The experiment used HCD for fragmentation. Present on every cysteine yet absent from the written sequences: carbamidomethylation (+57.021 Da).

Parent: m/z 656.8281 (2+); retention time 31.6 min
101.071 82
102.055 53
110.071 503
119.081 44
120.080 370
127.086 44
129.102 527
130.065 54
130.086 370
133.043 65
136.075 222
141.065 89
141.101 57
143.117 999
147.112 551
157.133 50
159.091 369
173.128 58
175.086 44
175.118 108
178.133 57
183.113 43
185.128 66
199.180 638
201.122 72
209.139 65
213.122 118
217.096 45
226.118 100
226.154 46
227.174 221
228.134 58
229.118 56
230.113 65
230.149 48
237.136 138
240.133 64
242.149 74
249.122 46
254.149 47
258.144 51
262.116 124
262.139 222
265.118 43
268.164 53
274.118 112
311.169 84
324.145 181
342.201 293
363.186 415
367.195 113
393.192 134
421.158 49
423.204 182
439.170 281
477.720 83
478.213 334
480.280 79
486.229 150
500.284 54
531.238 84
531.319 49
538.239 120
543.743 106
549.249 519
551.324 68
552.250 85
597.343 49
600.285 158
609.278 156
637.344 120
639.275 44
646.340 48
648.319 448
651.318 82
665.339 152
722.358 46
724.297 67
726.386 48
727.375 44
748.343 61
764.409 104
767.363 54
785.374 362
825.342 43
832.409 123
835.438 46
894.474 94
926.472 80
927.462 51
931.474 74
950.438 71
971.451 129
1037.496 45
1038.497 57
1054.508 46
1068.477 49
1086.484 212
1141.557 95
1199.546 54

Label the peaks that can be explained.
110.071 imm(H), 129.102 y1-H2O+, 130.086 y1-NH3+, 147.112 y1+, 159.091 imm(W), 199.180 a2+, 201.122 int LD-CO, 209.139 int HV-CO, 227.174 b2+, 229.118 int LD, 237.136 int HV, 262.139 y2+, 324.145 int WH, 342.201 b3+, 363.186 y3+, 393.192 y7++, 439.170 int DWH, 477.720 y8-NH3++, 478.213 y4+, 486.229 y8++, 531.238 y5-H2O+, 538.239 int DWHV, 543.743 y9++, 549.249 y5+, 552.250 int LDWH, 600.285 y10++, 637.344 a5+, 648.319 y6+, 665.339 b5+, 764.409 b6+, 767.363 y7-H2O+, 785.374 y7+, 835.438 b7+, 971.451 y8+, 1068.477 y9-H2O+, 1086.484 y9+

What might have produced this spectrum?
ILDWHVAN[Deamidated]TDK [99%]

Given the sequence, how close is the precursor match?
That is an error of -3.2 ppm, since the calculated m/z is 656.8302.